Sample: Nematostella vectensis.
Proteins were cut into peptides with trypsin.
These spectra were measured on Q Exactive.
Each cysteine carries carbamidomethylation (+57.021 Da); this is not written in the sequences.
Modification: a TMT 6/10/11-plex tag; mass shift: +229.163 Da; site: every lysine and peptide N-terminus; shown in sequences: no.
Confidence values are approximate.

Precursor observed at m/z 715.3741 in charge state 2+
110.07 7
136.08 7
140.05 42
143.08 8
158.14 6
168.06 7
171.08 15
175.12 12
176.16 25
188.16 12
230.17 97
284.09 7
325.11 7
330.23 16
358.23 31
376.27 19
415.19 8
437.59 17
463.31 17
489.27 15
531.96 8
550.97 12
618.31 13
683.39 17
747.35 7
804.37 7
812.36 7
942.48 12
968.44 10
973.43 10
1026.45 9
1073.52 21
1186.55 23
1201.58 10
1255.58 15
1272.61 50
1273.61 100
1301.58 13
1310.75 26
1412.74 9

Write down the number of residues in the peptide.
8 residues in total.

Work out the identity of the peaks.
- 376.27: y1
- 463.31: y2
- 683.39: y4
- 358.23: b1
- 489.27: b2
- 618.31: b3
- 747.35: b4
- 804.37: b5
- 330.23: a1
- 136.08: Y immonium
- 230.17: cleaved tag

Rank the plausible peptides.
QMEEGYSK - almost certain